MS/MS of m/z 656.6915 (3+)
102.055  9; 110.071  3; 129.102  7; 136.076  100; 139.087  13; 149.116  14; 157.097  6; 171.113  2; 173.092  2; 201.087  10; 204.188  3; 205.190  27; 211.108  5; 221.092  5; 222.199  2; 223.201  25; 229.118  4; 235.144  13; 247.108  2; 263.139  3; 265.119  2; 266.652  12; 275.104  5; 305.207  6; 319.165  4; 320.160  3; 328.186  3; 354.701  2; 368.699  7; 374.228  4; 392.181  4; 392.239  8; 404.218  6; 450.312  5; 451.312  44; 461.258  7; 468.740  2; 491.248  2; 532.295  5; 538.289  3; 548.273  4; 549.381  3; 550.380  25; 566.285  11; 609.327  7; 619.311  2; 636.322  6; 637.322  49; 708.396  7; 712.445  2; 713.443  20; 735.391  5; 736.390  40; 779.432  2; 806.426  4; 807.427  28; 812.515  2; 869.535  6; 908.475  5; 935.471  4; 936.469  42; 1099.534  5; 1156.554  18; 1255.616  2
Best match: [iTRAQ8plex]-SC[Propionamide]AVAEYGVYVK[iTRAQ8plex]
Probability correct: 90%
Error: -6.1 ppm
Matched intensity: 69%
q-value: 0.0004
Residues the ladder does not order: none
What each peak is: imm Y = 136.076; b3+ = 637.322; y1+ = 451.312; b6+ = 936.469; b4+ = 736.390; b5+ = 807.427; y2+ = 550.380; y3+ = 713.443; b8+ = 1156.554; b2+ = 566.285; int(AE) = 201.087; imm E = 102.055; b1+ = 392.239; int(GV-CO) = 129.102; a3+ = 609.327; a4+ = 708.396; y5+ = 869.535; int(GV) = 157.097; a6+ = 908.475; int(YG) = 221.092; b7+ = 1099.534; b2-H2O+ = 548.273; int(YGV) = 320.160; a2+ = 538.289; int(AV) = 171.113; b9+ = 1255.616; y4+ = 812.515; a5+ = 779.432; b3-H2O+ = 619.311; int(AE-CO) = 173.092

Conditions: Sample source (organism): Capra hircus. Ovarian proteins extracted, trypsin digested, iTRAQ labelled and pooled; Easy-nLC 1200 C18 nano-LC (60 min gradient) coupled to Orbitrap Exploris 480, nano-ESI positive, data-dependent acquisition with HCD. The sample: strain: Anhui white goat; material: ovary; itraq mix: prepubertal and pubertal ovaries. Digested with trypsin.